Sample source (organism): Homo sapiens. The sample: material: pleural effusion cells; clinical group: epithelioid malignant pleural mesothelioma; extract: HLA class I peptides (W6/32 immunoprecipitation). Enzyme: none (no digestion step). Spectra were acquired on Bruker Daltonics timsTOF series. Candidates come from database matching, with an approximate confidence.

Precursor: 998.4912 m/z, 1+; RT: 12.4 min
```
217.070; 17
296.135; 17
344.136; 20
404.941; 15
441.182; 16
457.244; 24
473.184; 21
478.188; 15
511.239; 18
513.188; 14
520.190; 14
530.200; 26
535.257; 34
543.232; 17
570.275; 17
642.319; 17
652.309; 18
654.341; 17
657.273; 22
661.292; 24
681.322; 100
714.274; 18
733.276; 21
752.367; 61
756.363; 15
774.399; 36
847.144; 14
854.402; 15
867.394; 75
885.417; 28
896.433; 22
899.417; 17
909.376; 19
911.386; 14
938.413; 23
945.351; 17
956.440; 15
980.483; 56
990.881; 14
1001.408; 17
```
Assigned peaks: {"int LSQQ": 457.244, "b5-H2O": 535.257, "b6": 681.322, "b7": 752.367, "y7": 774.399, "b8": 867.394, "precursor-H2O": 980.483}
Assignment: SHLSQQADL
Certainty: 98%
Monoisotopic mass: 997.4829 Da | Precursor error: +1.1 ppm | Share of listed intensity explained: 39% | Backbone bonds with an ion: 4 of 8 | Protein's organism: Homo sapiens | Observed mass: 997.484 Da | Order taken from the database: S1-H2, L3-Q6